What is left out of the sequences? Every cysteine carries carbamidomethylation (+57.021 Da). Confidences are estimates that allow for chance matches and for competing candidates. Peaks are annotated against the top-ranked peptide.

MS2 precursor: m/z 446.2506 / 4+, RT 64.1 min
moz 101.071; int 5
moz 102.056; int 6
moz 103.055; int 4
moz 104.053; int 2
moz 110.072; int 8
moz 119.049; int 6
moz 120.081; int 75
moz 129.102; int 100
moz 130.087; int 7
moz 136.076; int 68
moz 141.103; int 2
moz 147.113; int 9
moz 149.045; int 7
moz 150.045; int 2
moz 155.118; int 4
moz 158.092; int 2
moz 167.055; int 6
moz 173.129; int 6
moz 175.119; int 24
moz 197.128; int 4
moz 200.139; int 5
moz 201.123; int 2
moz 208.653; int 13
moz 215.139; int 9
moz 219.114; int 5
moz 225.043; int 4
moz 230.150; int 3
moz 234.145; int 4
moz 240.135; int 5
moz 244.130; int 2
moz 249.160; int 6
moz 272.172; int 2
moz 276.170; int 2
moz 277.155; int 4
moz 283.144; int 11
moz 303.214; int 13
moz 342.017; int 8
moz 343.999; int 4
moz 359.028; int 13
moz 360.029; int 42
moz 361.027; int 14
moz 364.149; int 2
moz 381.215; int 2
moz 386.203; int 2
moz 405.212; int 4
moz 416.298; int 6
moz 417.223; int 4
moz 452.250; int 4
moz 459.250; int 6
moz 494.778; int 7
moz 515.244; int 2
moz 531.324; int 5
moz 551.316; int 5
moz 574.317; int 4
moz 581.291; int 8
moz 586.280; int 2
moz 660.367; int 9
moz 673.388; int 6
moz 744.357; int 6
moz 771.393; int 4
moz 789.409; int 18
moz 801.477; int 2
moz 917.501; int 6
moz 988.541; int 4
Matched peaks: 102.06 -> immonium E; 120.08 -> immonium F; 136.08 -> immonium Y; 158.09 -> y1-NH3; 175.12 -> y1; 200.14 -> y3-NH3++; 208.65 -> y3++; 249.16 -> int LY-CO; 276.17 -> b2; 277.16 -> int LY; 303.21 -> y2; 386.20 -> y6-H2O++; 405.21 -> b3; 416.30 -> y3; 494.78 -> y8++; 531.32 -> y4; 551.32 -> y9++; 660.37 -> y5; 771.39 -> y6-H2O; 789.41 -> y6; 917.50 -> y7; 988.54 -> y8
Assignment: FKELYLAKEEDLKR 99%
Calculated monoisotopic mass: 1780.9723 Da | Matched intensity: 45% | Protein's organism: Homo sapiens

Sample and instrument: Source species: Homo sapiens. Sample details: material: peripheral blood mononuclear cells; treatment: inflammatory stimulation; extract: cytoplasmic protein fraction; method: Q Exactive, shotgun LC-MS/MS. Digestion protease: trypsin. The data were collected using HCD fragmentation.